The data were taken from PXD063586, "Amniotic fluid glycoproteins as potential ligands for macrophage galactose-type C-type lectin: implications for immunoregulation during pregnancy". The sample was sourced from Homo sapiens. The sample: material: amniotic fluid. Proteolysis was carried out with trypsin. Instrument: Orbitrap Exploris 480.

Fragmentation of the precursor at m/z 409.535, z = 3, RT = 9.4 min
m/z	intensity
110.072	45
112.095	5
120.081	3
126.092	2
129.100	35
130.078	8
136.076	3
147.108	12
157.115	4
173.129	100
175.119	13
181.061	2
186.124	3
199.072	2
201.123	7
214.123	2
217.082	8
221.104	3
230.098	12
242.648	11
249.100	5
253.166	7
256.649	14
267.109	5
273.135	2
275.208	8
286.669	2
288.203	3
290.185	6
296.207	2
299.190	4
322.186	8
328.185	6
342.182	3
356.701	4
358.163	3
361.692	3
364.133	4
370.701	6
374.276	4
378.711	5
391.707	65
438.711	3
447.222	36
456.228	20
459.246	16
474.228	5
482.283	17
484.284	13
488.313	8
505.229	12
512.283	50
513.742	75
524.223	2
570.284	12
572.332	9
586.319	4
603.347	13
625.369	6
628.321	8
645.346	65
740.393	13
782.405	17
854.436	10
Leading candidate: SLDEHYH[Carbamidomethyl]IR (confidence 0.90)
PTMs: carbamidomethylation on H7 | Calculated mass: 1225.5840 Da | Backbone bonds with an ion: 8 of 8 | Source protein: Apolipoprotein B-100 (APOB, P04114) | Organism: Homo sapiens | Neutral mass: 1225.583 Da | Order taken from the database: none
Peak assignments: 173.129 is a2, 513.742 is y7 2+, 645.346 is y4, 391.707 is y5 2+, 110.072 is immonium H, 447.222 is y6-H2O 2+, 456.228 is y6 2+, 782.405 is y5, 482.283 is y3, 175.119 is y1, 570.284 is y8 2+, 505.229 is y7-NH3 2+, 628.321 is y4-NH3, 201.123 is b2, 249.100 is int. EH-H2O, 267.109 is int. EH, 288.203 is y2, 358.163 is int. LDE, 136.076 is immonium Y